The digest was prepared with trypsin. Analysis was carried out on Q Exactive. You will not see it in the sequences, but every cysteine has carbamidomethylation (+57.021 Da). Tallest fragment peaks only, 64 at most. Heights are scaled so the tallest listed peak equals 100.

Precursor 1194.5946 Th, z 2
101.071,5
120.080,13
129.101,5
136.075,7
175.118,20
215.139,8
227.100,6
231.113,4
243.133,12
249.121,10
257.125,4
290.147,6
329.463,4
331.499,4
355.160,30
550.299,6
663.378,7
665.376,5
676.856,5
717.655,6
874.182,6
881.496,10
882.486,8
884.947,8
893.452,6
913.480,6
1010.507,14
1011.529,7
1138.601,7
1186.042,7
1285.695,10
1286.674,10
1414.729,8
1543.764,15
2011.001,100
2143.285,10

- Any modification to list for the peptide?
  No, there is none to report.

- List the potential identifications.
  EFTPEQIEEFKEAFLLFDR 99%

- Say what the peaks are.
  y16 = 2011.00, PEQ internal = 355.16, y1 = 175.12, y12 = 1543.76, immonium F = 120.08, IE internal = 243.13, y10 = 1285.70, y7 = 881.50, a2 = 249.12, y11 = 1414.73, IE-CO internal = 215.14, y5 = 663.38, y4 = 550.30, PE internal = 227.10, y2 = 290.15, immonium Q = 101.07

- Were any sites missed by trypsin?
  1 skipped, after K11.

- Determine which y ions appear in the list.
  y1, y2, y4, y5, y7, y10, y11, y12 and y16.

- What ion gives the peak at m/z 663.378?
  The peak at m/z 663.378 is the ion y5, which here means the last 5 residues (LLFDR), charge 1+.